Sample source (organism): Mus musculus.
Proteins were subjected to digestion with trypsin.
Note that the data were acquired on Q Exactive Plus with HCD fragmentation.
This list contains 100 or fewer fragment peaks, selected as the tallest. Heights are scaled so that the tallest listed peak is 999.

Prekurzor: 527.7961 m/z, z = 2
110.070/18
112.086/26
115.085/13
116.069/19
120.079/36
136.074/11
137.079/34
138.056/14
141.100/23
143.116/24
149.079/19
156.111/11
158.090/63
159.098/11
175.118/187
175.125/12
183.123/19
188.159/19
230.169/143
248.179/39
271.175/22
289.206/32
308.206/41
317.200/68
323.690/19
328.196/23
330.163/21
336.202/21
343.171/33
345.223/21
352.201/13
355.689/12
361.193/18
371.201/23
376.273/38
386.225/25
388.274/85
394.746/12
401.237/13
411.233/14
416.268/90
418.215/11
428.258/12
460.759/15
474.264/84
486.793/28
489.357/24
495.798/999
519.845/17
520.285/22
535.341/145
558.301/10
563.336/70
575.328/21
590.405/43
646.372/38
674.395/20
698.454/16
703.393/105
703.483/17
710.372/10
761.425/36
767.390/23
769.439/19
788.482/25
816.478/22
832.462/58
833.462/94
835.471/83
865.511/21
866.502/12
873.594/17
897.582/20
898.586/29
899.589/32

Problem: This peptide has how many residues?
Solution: A total of 7 residues.

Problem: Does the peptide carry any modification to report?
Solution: Yes, the peptide has a TMT 6/10/11-plex tag on the N-terminus and oxidation on M4.

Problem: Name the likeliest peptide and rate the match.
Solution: [+229.1629]-SVFM[+15.9949]GLR
Assignment confidence: high, 99%

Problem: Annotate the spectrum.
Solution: 112.086 Imm-R-NH3, 120.079 Imm-F, 158.090 y1-NH3, 175.118 y1, 230.169 cleaved tag, 271.175 y2-NH3, 289.206 a1, 317.200 b1, 328.196 y3-NH3, 345.223 y3, 388.274 a2, 416.268 b2, 428.258 y4-CH4SO, 495.798 precursor-CH4SO++, 535.341 a3, 563.336 b3, 575.328 y5-CH4SO, 646.372 b4-CH4SO, 674.395 y6-CH4SO, 703.393 b5-CH4SO, 710.372 b4, 767.390 b5, 816.478 b6-CH4SO